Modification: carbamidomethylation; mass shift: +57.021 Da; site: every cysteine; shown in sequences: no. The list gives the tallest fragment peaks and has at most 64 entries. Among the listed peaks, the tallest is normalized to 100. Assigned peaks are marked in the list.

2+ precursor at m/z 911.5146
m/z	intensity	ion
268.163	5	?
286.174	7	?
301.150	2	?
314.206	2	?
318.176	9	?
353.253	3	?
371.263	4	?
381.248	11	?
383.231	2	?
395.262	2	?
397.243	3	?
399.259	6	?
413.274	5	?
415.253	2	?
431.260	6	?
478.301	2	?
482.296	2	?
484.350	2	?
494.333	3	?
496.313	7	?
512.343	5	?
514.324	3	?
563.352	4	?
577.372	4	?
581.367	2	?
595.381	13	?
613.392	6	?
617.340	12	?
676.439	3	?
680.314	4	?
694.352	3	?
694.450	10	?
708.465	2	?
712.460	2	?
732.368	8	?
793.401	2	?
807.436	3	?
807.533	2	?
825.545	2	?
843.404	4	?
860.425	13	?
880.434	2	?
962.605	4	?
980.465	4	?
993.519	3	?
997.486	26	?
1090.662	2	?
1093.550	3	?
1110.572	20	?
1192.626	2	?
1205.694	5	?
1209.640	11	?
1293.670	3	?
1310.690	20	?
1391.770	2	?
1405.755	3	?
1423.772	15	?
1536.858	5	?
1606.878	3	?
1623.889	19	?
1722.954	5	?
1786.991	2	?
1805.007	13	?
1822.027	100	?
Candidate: no reliable match

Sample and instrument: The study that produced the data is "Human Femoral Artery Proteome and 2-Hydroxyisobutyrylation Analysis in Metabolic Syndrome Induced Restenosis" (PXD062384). The sample is from Homo sapiens. The protease here was trypsin. MS/MS acquired on timsTOF Pro. Fragment peaks have been charge-reduced to 1+ wherever their charge could be determined.